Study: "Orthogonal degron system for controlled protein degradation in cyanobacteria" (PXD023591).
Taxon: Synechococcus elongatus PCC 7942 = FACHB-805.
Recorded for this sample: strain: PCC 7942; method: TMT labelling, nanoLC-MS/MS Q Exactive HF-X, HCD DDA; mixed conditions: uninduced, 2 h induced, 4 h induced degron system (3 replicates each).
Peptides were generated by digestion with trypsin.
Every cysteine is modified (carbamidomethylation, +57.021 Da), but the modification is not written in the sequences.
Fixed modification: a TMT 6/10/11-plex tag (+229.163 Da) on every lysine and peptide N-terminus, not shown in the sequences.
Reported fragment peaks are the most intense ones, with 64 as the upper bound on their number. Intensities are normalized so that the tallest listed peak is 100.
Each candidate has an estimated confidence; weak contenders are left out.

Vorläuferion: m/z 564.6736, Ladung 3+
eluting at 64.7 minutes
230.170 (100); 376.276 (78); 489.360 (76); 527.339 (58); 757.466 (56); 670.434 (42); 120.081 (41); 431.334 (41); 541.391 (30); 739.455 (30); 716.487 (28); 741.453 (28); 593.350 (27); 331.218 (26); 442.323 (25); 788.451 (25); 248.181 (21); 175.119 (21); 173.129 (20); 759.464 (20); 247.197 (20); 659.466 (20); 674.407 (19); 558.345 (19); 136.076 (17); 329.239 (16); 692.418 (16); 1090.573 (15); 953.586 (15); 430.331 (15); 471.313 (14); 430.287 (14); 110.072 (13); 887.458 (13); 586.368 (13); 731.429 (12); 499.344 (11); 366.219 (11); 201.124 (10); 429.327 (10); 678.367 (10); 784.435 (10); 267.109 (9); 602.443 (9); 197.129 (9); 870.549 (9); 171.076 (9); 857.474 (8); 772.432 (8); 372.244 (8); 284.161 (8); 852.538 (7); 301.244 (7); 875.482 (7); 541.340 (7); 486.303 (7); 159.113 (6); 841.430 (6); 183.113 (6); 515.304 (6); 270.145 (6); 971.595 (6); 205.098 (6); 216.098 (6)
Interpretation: TPVFGGSTGGLLK (99%)
Modified residues: only the fixed ones; Elemental formula: C72[13C]8H132N16[15N]2O21; Mass error: -2.0 ppm; Backbone bonds with an ion: 11 of 12; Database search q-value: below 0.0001; Precursor neutral mass: 1690.999 Da
Interpreted peaks:
Imm-F: 120.081
int(TGG): 216.098
tag ion: 230.170
b1: 331.218
y1: 376.276
y2: 489.360
a3: 499.344
b3: 527.339
y3: 602.443
y4: 659.466
b4: 674.407
y5: 716.487
b5: 731.429
b6: 788.451
b7-H2O: 857.474
b7: 875.482
b10: 1090.573